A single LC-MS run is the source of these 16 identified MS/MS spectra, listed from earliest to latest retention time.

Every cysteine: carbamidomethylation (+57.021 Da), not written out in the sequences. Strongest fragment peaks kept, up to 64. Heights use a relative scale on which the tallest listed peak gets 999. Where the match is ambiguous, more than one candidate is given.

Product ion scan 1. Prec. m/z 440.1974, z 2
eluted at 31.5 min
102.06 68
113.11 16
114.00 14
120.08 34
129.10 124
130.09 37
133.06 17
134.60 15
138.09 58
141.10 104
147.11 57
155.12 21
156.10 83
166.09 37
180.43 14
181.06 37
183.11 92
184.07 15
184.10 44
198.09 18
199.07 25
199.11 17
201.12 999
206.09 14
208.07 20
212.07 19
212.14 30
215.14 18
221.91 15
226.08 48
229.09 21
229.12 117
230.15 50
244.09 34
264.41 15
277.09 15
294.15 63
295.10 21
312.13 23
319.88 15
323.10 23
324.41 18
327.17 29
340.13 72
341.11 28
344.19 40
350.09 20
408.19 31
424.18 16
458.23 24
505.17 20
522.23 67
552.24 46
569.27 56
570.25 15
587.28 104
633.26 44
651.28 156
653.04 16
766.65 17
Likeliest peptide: DLENNM(ox)K
How sure: 0.99
Peak labels: 102.06 [imm E], 129.10 [y(1)-18], 130.09 [y(1)-17], 147.11 [y(1)], 201.12 [a(2)], 226.08 [int(EN-18)], 229.09 [int(NN)], 229.12 [b(2)], 230.15 [y(2)-64], 244.09 [int(EN)], 294.15 [y(2)], 344.19 [y(3)-64], 408.19 [y(3)], 458.23 [y(4)-64], 505.17 [int(ENNM(ox))], 522.23 [y(4)], 587.28 [y(5)-64], 633.26 [y(5)-18], 651.28 [y(5)]

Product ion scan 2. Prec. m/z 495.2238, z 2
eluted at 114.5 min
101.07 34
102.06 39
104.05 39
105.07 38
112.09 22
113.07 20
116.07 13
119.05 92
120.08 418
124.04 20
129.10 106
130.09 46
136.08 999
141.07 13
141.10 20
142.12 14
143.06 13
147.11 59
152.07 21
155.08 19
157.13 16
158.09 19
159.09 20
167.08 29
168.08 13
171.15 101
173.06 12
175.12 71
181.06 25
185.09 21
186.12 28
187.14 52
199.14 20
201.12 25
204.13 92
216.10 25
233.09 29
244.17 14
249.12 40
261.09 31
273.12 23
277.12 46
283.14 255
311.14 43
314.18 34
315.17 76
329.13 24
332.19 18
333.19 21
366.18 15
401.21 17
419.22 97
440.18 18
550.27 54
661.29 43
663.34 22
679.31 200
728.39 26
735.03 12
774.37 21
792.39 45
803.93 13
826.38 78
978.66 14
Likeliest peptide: YFEMSQGK
How sure: 0.99
Peak labels: 101.07 [imm Q], 102.06 [imm E], 104.05 [imm M], 120.08 [imm F], 129.10 [y(1)-18], 130.09 [y(1)-17], 136.08 [imm Y], 147.11 [y(1)], 186.12 [y(2)-18], 204.13 [y(2)], 216.10 [int(SQ)], 233.09 [int(EM-28)], 249.12 [int(FE-28)], 261.09 [int(EM)], 273.12 [int(SQG)], 277.12 [int(FE)], 283.14 [a(2)], 311.14 [b(2)], 314.18 [y(3)-18], 315.17 [y(3)-17], 332.19 [y(3)], 401.21 [y(4)-18], 419.22 [y(4)], 440.18 [b(3)], 550.27 [y(5)], 661.29 [y(6)-18], 679.31 [y(6)], 826.38 [y(7)]

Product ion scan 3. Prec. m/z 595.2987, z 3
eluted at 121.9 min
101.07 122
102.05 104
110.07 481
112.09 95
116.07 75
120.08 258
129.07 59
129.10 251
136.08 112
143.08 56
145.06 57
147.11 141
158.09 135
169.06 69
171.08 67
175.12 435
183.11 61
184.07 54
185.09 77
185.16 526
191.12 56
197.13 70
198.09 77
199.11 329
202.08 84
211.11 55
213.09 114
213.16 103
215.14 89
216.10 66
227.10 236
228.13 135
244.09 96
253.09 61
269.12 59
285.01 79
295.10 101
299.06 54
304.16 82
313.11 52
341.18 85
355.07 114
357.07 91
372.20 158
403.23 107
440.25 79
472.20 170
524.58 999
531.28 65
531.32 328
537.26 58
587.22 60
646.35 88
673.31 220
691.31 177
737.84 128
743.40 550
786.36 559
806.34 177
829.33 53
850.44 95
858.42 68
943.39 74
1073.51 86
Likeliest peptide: VIPEGGSASQDPDKVER
How sure: 0.99
Peak labels: 101.07 [imm Q], 102.05 [imm E], 112.09 [imm R-17], 158.09 [y(1)-17], 175.12 [y(1)], 184.07 [int(GGS-18)], 185.16 [a(2)], 198.09 [int(GSA-18)], 202.08 [int(GGS)], 213.16 [b(2)], 216.10 [int(GSA)], 244.09 [int(EGG)], 304.16 [y(2)], 341.18 [int(PDK)], 372.20 [y(6)^2], 403.23 [y(3)], 440.25 [int(PDKV)], 524.58 [y(15)^3], 531.32 [y(4)], 537.26 [y(9)^2], 646.35 [y(5)], 673.31 [y(13)^2], 737.84 [y(14)^2], 743.40 [y(6)], 786.36 [y(15)^2], 858.42 [y(7)], 1073.51 [y(9)]

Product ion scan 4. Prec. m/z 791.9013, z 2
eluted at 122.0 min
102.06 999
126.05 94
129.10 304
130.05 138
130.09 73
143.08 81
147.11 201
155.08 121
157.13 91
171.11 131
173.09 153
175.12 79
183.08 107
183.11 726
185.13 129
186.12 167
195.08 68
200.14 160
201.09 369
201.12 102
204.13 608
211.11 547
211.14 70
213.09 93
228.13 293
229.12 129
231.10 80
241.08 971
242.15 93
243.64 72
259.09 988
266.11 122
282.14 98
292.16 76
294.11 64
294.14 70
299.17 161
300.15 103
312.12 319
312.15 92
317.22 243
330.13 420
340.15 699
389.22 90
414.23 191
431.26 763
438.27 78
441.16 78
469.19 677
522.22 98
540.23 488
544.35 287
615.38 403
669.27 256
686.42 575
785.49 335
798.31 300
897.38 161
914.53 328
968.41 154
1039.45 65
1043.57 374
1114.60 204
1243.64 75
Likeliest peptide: (pyro)-QVEEAEEVAAINLGK
How sure: 0.99
Peak labels: 102.06 [imm E], 129.10 [y(1)-18], 130.09 [y(1)-17], 143.08 [int(AA)], 147.11 [y(1)], 157.13 [int(AI-28)], 171.11 [int(VA)], 173.09 [int(EA-28)], 183.08 [int(EA-18)], 183.11 [a(2)], 185.13 [int(AI)], 186.12 [y(2)-18], 200.14 [int(IN-28)], 201.09 [int(EA)], 201.12 [int(VE-28)], 204.13 [y(2)], 211.11 [b(2)], 228.13 [int(IN)], 229.12 [int(VE)], 231.10 [int(EE-28)], 241.08 [int(EE-18)], 242.15 [int(VAA)], 259.09 [int(EE)], 282.14 [int(EVA-18)], 299.17 [int(AIN)], 300.15 [int(EVA)], 312.12 [int(EEA-18)], 312.15 [a(3)], 317.22 [y(3)], 330.13 [int(EEA)], 340.15 [b(3)], 414.23 [y(4)-17], 431.26 [y(4)], 469.19 [b(4)], 522.22 [b(5)-18], 540.23 [b(5)], 544.35 [y(5)], 615.38 [y(6)], 669.27 [b(6)], 686.42 [y(7)], 785.49 [y(8)], 798.31 [b(7)], 897.38 [b(8)], 914.53 [y(9)], 968.41 [b(9)], 1039.45 [b(10)], 1043.57 [y(10)], 1114.60 [y(11)], 1243.64 [y(12)]

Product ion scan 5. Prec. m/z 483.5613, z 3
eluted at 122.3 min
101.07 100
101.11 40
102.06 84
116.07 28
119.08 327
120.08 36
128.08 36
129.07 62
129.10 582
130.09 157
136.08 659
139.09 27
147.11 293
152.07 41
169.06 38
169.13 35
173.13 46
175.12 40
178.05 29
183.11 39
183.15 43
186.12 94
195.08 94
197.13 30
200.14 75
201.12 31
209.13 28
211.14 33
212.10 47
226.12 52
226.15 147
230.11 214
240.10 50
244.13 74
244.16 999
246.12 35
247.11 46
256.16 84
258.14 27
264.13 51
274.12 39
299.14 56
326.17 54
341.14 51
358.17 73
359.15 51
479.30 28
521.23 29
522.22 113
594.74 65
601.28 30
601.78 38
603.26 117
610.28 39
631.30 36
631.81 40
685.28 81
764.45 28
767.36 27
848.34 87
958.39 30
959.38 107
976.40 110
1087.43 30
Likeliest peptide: TQQYYYDKDPK
How sure: 0.99
Peak labels: 101.07 [imm Q], 101.11 [imm K], 129.10 [y(1)-18], 130.09 [y(1)-17], 136.08 [imm Y], 147.11 [y(1)], 212.10 [b(2)-18], 226.15 [y(2)-18], 230.11 [b(2)], 244.13 [int(DK)], 244.16 [y(2)], 341.14 [b(3)-17], 358.17 [b(3)], 359.15 [int(DKD)], 521.23 [b(4)], 522.22 [int(YDKD)], 594.74 [b(9)-17^2], 601.28 [y(9)-18^2], 601.78 [y(9)-17^2], 603.26 [b(9)^2], 610.28 [y(9)^2]

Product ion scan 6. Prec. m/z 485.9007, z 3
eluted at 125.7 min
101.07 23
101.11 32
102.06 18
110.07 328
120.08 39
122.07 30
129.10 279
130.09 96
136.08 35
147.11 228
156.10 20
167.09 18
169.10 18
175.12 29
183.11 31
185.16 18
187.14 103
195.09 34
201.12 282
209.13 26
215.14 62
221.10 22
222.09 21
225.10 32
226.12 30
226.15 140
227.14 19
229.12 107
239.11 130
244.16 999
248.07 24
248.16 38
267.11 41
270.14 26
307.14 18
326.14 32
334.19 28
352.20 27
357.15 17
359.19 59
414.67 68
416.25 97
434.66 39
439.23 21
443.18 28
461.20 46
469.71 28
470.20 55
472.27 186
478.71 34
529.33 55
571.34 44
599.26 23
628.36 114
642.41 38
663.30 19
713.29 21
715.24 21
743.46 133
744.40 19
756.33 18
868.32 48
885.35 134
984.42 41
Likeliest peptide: ITHSCNDGVIDPK
How sure: 0.99
Peak labels: 101.11 [imm K], 110.07 [imm H], 129.10 [y(1)-18], 130.09 [y(1)-17], 147.11 [y(1)], 187.14 [a(2)], 201.12 [int(ID-28)], 215.14 [b(2)], 221.10 [int(TH-18)], 225.10 [int(HS)], 226.15 [y(2)-18], 227.14 [y(2)-17], 229.12 [int(ID)], 239.11 [int(TH)], 244.16 [y(2)], 248.07 [int(SC)], 326.14 [int(THS)], 334.19 [b(3)-18], 352.20 [b(3)], 357.15 [b(6)^2], 359.19 [y(3)], 414.67 [b(7)^2], 434.66 [b(8)-17^2], 439.23 [b(4)], 443.18 [b(8)^2], 472.27 [y(4)], 571.34 [y(5)], 599.26 [b(5)], 628.36 [y(6)], 713.29 [b(6)], 868.32 [b(8)-17], 885.35 [b(8)], 984.42 [b(9)]

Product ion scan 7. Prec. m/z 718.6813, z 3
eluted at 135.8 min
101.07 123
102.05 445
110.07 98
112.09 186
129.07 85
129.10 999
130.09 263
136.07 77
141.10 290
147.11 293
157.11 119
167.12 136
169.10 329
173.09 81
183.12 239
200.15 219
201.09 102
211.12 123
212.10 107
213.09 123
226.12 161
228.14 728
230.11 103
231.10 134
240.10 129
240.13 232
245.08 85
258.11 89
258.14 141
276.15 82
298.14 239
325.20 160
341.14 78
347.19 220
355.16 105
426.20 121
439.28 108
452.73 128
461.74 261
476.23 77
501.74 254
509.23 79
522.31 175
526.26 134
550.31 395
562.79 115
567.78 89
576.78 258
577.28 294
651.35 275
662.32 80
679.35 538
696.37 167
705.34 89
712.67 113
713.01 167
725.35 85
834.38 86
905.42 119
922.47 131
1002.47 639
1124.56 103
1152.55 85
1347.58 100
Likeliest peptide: RAPPQEKDETPAEQTEAEK
How sure: 0.99
Peak labels: 101.07 [imm Q], 102.05 [imm E], 112.09 [imm R-17], 129.10 [y(1)-18], 130.09 [y(1)-17], 141.10 [int(AP-28)], 147.11 [y(1)], 169.10 [int(AP)], 173.09 [int(AE-28)], 200.15 [a(2)], 201.09 [int(AE)], 211.12 [b(2)-17], 212.10 [int(QT-18)], 213.09 [int(ET-18)], 226.12 [int(PQ)], 228.14 [b(2)], 230.11 [int(QT)], 231.10 [int(ET)], 240.10 [int(QE-18)], 245.08 [int(DE)], 258.11 [int(QE)], 258.14 [y(2)-18], 276.15 [y(2)], 298.14 [int(PAE)], 325.20 [b(3)], 347.19 [y(3)], 355.16 [int(PQE)], 426.20 [int(PAEQ)], 452.73 [b(8)-18^2], 461.74 [b(8)^2], 476.23 [y(4)], 501.74 [y(9)^2], 522.31 [a(5)], 526.26 [b(9)^2], 550.31 [b(5)], 567.78 [b(10)-18^2], 576.78 [b(10)^2], 577.28 [y(5)], 651.35 [a(6)], 662.32 [b(6)-17], 679.35 [b(6)], 705.34 [y(6)], 712.67 [precursor-18^3], 713.01 [precursor-17^3], 725.35 [b(13)^2], 834.38 [y(7)], 905.42 [y(8)], 922.47 [b(8)], 1002.47 [y(9)], 1124.56 [a(10)], 1152.55 [b(10)], 1347.58 [y(12)]

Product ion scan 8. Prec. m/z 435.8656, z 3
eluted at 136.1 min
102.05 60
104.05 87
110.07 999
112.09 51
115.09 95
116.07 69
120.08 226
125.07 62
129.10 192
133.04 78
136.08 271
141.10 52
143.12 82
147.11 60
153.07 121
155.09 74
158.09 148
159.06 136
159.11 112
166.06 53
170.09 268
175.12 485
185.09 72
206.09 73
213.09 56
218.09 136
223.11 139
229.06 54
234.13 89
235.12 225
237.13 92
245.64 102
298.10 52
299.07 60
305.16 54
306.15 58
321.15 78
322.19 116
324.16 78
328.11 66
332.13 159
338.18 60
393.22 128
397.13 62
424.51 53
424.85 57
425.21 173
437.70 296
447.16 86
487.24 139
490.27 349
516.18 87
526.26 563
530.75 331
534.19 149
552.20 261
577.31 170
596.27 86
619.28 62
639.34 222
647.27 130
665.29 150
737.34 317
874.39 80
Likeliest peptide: NMSVHCSPAFR
How sure: 0.99
Peak labels: 104.05 [imm M], 110.07 [imm H], 112.09 [imm R-17], 120.08 [imm F], 133.04 [imm C(cam)], 158.09 [y(1)-17], 175.12 [y(1)], 185.09 [int(SP)], 218.09 [a(2)], 229.06 [b(2)-17], 237.13 [int(VH)], 245.64 [y(4)^2], 298.10 [int(HC)], 305.16 [y(2)-17], 306.15 [int(SVH-18)], 322.19 [y(2)], 324.16 [int(SVH)], 393.22 [y(3)], 437.70 [y(7)^2], 487.24 [y(8)^2], 490.27 [y(4)], 530.75 [y(9)^2], 577.31 [y(5)], 596.27 [y(10)^2], 737.34 [y(6)], 874.39 [y(7)]

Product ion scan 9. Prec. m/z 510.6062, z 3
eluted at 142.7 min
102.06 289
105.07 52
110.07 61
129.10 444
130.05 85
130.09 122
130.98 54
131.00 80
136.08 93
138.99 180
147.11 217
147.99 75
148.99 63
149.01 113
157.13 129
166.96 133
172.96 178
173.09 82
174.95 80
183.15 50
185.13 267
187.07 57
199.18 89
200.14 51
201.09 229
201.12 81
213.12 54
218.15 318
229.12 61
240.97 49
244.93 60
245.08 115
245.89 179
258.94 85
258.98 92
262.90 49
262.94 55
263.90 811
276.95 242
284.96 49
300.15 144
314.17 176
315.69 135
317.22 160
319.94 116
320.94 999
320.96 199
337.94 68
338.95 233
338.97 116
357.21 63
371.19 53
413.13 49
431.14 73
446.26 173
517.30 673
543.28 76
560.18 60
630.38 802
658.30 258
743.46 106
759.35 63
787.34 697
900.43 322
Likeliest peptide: KVEGEDEIIAEVAK
How sure: 0.99
Peak labels: 102.06 [imm E], 129.10 [y(1)-18], 130.09 [y(1)-17], 147.11 [y(1)], 200.14 [y(2)-18], 201.12 [y(2)-17], 218.15 [y(2)], 300.15 [int(AEV)], 314.17 [int(IAE)], 315.69 [y(6)^2], 317.22 [y(3)], 357.21 [b(3)], 371.19 [int(AEVA)], 431.14 [int(EGED)], 446.26 [y(4)], 517.30 [y(5)], 543.28 [b(5)], 630.38 [y(6)], 658.30 [b(6)], 743.46 [y(7)], 759.35 [a(7)], 787.34 [b(7)], 900.43 [b(8)]

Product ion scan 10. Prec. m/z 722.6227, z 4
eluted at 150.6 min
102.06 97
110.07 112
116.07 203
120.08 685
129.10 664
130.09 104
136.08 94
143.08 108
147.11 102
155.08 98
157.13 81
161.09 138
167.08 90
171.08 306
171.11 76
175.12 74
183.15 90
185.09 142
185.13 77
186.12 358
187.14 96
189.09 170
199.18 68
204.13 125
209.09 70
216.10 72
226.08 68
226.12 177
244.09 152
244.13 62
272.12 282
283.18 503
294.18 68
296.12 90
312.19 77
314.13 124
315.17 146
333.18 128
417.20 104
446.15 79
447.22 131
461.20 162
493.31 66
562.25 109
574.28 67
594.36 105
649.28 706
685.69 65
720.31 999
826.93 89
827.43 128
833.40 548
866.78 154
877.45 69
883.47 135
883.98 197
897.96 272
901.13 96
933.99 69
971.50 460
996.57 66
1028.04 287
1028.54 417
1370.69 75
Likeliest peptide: STTPGKPITINENKPSEFIIASDNEGK
How sure: 0.99
Peak labels: 102.06 [imm E], 120.08 [imm F], 129.10 [y(1)-18], 130.09 [y(1)-17], 147.11 [y(1)], 155.08 [int(PG)], 157.13 [int(IA-28)], 161.09 [a(2)], 167.08 [int(PS-18)], 171.08 [b(2)-18], 185.09 [int(PS)], 185.13 [int(IA)], 186.12 [y(2)-18], 189.09 [b(2)], 204.13 [y(2)], 216.10 [int(NE-28)], 226.08 [int(NE-18)], 244.09 [int(NE)], 272.12 [b(3)-18], 283.18 [int(PGK)], 294.18 [int(PIT-18)], 296.12 [int(PSE-18)], 312.19 [int(PIT)], 314.13 [int(PSE)], 315.17 [y(3)-18], 333.18 [y(3)], 417.20 [y(8)^2], 446.15 [int(SDNE)], 447.22 [y(4)], 461.20 [int(PSEF)], 493.31 [int(PGKPI)], 562.25 [y(5)], 574.28 [int(PSEFI)], 594.36 [int(PGKPIT)], 649.28 [y(6)], 685.69 [b(19)^3], 720.31 [y(7)], 833.40 [y(8)], 866.78 [y(24)^3], 897.96 [b(17)^2], 971.50 [b(18)^2], 996.57 [b(10)], 1028.04 [b(19)^2], 1028.54 [b(19)^2+i]

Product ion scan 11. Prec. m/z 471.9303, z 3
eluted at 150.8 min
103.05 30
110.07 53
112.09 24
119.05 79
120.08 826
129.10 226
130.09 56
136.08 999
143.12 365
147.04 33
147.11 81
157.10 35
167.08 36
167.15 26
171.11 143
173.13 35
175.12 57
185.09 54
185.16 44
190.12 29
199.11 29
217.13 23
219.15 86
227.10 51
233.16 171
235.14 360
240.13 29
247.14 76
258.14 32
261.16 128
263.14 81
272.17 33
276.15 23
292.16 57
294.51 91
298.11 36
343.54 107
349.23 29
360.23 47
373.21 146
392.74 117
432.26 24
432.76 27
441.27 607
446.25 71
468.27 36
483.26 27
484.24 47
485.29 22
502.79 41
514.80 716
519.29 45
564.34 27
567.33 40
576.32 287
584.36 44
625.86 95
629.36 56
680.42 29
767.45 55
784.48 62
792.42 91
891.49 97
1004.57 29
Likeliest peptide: YVFLVYKQPEK
How sure: 0.99
Peak labels: 120.08 [imm F], 129.10 [y(1)-18], 130.09 [y(1)-17], 136.08 [imm Y], 147.11 [y(1)], 199.11 [int(PE-28)], 219.15 [int(VF-28)], 227.10 [int(PE)], 233.16 [int(FL-28)], 235.14 [a(2)], 247.14 [int(VF)], 258.14 [y(2)-18], 261.16 [int(FL)], 263.14 [b(2)], 276.15 [y(2)], 292.16 [int(YK)], 360.23 [int(VFL)], 373.21 [y(3)], 446.25 [y(7)^2], 483.26 [y(4)-18], 484.24 [y(4)-17], 502.79 [y(8)^2], 519.29 [int(VYKQ)], 576.32 [y(9)^2], 625.86 [y(10)^2], 629.36 [y(5)], 792.42 [y(6)], 891.49 [y(7)], 1004.57 [y(8)]

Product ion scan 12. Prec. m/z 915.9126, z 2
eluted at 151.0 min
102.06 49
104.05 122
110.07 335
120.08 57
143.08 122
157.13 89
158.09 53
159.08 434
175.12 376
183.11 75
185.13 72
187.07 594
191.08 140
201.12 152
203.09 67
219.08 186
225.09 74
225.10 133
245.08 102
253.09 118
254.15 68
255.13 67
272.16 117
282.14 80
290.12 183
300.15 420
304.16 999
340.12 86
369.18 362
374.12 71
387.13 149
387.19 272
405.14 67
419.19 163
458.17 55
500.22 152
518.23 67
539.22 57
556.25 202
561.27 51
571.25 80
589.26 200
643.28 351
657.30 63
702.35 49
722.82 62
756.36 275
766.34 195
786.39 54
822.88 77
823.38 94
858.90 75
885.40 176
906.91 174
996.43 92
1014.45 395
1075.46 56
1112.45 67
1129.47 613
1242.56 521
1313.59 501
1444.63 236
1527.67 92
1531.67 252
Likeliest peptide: DALSMALDEELSHDER
How sure: 0.99
Peak labels: 102.06 [imm E], 104.05 [imm M], 110.07 [imm H], 157.13 [int(AL-28)], 158.09 [y(1)-17], 159.08 [a(2)], 175.12 [y(1)], 183.11 [int(LS-18)], 185.13 [int(AL)], 187.07 [b(2)], 191.08 [int(SM-28)], 201.12 [int(LS)], 203.09 [int(MA)], 219.08 [int(SM)], 225.10 [int(SH)], 245.08 [int(DE)], 253.09 [int(HD)], 272.16 [a(3)], 282.14 [b(3)-18], 290.12 [int(SMA)], 300.15 [b(3)], 304.16 [y(2)], 340.12 [int(SHD)], 369.18 [b(4)-18], 374.12 [int(DEE)], 387.19 [b(4)], 419.19 [y(3)], 500.22 [b(5)-18], 518.23 [b(5)], 539.22 [y(4)-17], 556.25 [y(4)], 561.27 [a(6)], 571.25 [b(6)-18], 589.26 [b(6)], 643.28 [y(5)], 657.30 [y(11)^2], 702.35 [b(7)], 722.82 [y(12)^2], 756.36 [y(6)], 766.34 [y(13)^2], 822.88 [y(14)^2], 823.38 [y(14)^2+i], 885.40 [y(7)], 906.91 [precursor-18^2], 996.43 [y(8)-18], 1014.45 [y(8)], 1075.46 [b(10)], 1112.45 [y(9)-17], 1129.47 [y(9)], 1242.56 [y(10)], 1313.59 [y(11)], 1444.63 [y(12)], 1527.67 [b(14)], 1531.67 [y(13)]

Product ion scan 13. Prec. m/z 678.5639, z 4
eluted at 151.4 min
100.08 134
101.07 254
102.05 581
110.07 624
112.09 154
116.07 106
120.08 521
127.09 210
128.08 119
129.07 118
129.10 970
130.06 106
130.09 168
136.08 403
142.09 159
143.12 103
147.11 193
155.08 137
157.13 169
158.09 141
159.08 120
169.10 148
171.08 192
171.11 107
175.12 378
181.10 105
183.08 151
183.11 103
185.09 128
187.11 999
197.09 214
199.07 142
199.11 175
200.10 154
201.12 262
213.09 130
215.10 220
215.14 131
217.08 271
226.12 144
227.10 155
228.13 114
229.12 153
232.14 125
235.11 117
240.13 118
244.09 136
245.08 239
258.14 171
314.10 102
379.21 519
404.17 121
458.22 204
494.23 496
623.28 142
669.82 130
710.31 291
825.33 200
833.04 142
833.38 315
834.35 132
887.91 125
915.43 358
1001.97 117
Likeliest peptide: DVDETKDWIVEKDEALDSEDFGR
How sure: 0.90
Peak labels: 102.05 [imm E], 112.09 [imm R-17], 120.08 [imm F], 158.09 [y(1)-17], 175.12 [y(1)], 187.11 [a(2)], 197.09 [b(2)-18], 215.10 [b(2)], 232.14 [y(2)], 379.21 [y(3)], 404.17 [y(7)-18^2], 494.23 [y(4)], 623.28 [y(5)], 710.31 [y(6)], 825.33 [y(7)], 833.04 [y(21)^3], 833.38 [y(21)^3+i]

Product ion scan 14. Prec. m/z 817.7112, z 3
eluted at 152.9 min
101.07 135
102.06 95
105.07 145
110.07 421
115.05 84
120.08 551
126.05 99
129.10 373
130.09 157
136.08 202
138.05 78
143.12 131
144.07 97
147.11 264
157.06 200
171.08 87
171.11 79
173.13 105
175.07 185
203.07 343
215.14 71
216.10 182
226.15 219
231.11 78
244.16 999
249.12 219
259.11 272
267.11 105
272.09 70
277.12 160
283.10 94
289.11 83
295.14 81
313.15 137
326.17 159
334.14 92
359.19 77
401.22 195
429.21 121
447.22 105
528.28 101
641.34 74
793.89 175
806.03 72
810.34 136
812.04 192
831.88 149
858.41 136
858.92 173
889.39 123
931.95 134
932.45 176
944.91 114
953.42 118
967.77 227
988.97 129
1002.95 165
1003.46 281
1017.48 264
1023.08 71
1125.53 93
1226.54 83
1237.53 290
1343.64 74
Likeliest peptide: SDSQGNFELSGYIHEMSPIDPK
How sure: 0.90
Peak labels: 101.07 [imm Q], 102.06 [imm E], 110.07 [imm H], 120.08 [imm F], 129.10 [y(1)-18], 130.09 [y(1)-17], 136.08 [imm Y], 147.11 [y(1)], 175.07 [a(2)], 203.07 [b(2)], 216.10 [int(SQ)], 226.15 [y(2)-18], 244.16 [y(2)], 249.12 [int(FE-28)], 259.11 [int(FE-18)], 267.11 [int(HE)], 272.09 [b(3)-18], 277.12 [int(FE)], 326.17 [int(PID)], 359.19 [y(3)], 793.89 [y(14)^2], 812.04 [precursor-17^3], 858.41 [y(15)^2], 858.92 [y(15)^2+i], 931.95 [y(16)^2], 932.45 [y(16)^2+i], 988.97 [y(17)^2], 1017.48 [y(18)^2]

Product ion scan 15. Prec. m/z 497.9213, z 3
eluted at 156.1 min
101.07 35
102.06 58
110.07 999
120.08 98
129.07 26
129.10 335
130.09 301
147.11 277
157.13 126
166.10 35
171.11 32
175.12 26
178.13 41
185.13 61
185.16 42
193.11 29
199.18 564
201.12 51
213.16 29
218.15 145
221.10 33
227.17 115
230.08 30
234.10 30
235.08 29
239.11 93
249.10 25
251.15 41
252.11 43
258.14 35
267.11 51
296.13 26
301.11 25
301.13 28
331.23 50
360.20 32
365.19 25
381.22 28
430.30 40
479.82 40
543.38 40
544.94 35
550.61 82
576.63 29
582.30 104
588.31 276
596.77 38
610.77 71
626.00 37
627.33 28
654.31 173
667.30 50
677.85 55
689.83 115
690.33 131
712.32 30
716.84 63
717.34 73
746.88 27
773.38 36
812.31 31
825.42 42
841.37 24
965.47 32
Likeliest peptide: LAGGDIEHYLFEK
How sure: 0.90
Peak labels: 102.06 [imm E], 110.07 [imm H], 120.08 [imm F], 129.10 [y(1)-18], 130.09 [y(1)-17], 147.11 [y(1)], 157.13 [a(2)], 185.13 [b(2)], 230.08 [int(GGD)], 258.14 [y(2)-18], 301.11 [int(AGGD)], 654.31 [y(11)^2], 689.83 [y(12)^2], 690.33 [y(12)^2+i], 965.47 [y(7)]

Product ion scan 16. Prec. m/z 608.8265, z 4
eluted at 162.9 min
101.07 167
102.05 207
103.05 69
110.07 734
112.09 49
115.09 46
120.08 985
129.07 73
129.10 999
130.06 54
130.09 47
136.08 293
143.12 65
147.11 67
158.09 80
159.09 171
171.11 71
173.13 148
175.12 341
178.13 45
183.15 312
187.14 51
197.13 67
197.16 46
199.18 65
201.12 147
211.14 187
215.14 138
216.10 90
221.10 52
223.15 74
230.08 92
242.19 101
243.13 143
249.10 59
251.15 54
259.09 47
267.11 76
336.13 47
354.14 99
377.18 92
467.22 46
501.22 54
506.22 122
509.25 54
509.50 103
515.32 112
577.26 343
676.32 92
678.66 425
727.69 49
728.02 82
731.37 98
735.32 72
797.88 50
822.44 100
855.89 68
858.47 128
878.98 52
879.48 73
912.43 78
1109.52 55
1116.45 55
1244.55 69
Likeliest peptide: SILKPTFVWQKGEEIVAESDR
How sure: 0.90
Peak labels: 101.07 [imm Q], 102.05 [imm E], 112.09 [imm R-17], 120.08 [imm F], 158.09 [y(1)-17], 159.09 [imm W], 173.13 [a(2)], 175.12 [y(1)], 201.12 [b(2)], 377.18 [y(3)], 506.22 [y(4)], 577.26 [y(5)], 676.32 [y(6)], 822.44 [b(14)^2], 878.98 [b(15)^2], 879.48 [b(15)^2+i]

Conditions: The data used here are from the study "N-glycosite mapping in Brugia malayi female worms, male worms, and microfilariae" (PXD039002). Taxon: Brugia malayi. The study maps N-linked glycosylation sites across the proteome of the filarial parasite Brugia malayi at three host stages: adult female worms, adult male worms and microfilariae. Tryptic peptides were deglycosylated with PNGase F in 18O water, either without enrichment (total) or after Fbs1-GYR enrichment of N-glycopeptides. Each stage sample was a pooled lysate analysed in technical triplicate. Sample conditions: material: whole worms; time: adult male; treatment: PNGase F deglycosylation in 18O water; extract: total tryptic peptides (no enrichment). The protease used was trypsin. The experiment used Q Exactive as its mass spectrometer.